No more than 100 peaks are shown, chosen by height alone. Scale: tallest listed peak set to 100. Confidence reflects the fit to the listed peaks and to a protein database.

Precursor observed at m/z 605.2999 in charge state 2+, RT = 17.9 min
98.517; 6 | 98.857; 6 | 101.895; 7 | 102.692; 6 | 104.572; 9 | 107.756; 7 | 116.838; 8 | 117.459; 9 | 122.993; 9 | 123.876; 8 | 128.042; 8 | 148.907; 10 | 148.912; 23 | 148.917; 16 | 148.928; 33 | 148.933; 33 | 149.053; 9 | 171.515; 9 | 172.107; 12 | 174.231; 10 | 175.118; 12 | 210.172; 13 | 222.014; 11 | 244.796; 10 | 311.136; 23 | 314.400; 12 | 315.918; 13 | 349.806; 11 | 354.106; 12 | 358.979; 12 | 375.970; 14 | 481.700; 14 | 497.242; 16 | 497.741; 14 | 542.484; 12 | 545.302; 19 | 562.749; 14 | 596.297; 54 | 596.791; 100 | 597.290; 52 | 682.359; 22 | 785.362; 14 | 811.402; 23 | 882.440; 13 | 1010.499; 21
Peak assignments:
y1 175.118
y5 545.302
y6 682.359
y7 811.402
y8 882.440
y9 1010.499
y9-NH3 2+ 497.242
b3-NH3 311.136
a2 172.107
precursor-H2O 2+ 596.297
precursor-NH3 2+ 596.791
y9-NH3 2+ isotope 497.741
precursor-NH3 2+ isotope 597.290
Assignment: QAQAEHEAAVR
Confidence: 0.99
Molecular formula: C49H80N18O18
Theoretical neutral mass: 1208.5898 Da
Backbone bonds with an ion: 6 of 10
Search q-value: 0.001
Species: Prevotella intermedia
Residues the ladder does not order: Q1-A2, E7-V10

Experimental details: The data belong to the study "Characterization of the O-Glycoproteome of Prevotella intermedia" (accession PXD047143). The analysed material came from Prevotella intermedia ATCC 25611 = DSM 20706. Recorded for this sample: strain: ATCC 25611. The proteins underwent trypsin digestion. Spectra from Orbitrap Fusion Lumos.